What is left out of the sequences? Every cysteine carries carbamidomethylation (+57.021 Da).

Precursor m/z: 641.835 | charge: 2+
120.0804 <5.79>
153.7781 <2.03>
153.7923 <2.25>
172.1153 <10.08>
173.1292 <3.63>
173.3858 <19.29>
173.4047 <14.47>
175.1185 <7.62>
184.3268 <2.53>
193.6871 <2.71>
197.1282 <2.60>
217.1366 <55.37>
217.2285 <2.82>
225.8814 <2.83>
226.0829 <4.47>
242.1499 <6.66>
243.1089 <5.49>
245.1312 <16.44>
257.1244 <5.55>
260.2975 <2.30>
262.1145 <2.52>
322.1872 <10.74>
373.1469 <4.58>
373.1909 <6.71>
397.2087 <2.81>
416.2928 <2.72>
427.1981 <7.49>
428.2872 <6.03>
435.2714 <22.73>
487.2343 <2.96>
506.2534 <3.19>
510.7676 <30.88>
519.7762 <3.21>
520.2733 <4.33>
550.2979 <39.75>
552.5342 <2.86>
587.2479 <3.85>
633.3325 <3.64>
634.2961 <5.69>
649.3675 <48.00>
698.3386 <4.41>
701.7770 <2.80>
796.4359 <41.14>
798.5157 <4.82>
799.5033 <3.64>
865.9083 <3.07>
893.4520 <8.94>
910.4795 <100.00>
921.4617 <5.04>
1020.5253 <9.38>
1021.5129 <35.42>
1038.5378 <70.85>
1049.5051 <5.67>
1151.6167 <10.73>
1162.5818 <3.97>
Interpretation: MLQNFVN[+0.9840]IFR
Est. probability: 99%
PTMs: deamidation on N7
Calculated monoisotopic mass: 1281.6540 Da
Intensity explained: 72%
Cleavages seen: 9 of 9
Protein: Protein translocase subunit SecY (secY, A0A0D8FYR4)
Protein positions: 1-10
Order taken from the database: none
Annotated peaks: 120.0804 = Imm-F | 175.1185 = y(1) | 217.1366 = a(2) | 242.1499 = internal LQ | 243.1089 = internal QN | 245.1312 = b(2) | 322.1872 = y(2) | 373.1909 = b(3) | 435.2714 = y(3) | 487.2343 = b(4) | 519.7762 = y(8)++ | 550.2979 = y(4) | 634.2961 = b(5) | 649.3675 = y(5) | 796.4359 = y(6) | 893.4520 = y(7)-NH3 | 910.4795 = y(7) | 1021.5129 = y(8)-NH3 | 1038.5378 = y(8) | 1151.6167 = y(9)

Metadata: Taxon: Ferrimicrobium acidiphilum DSM 19497. Experimental condition: run type: fraction series; strain: DSM 19497; material: cells; fraction: basic reverse phase fraction 06. Proteolytic enzyme: trypsin. The measurements used Orbitrap Fusion as the mass spectrometer and HCD for fragmentation.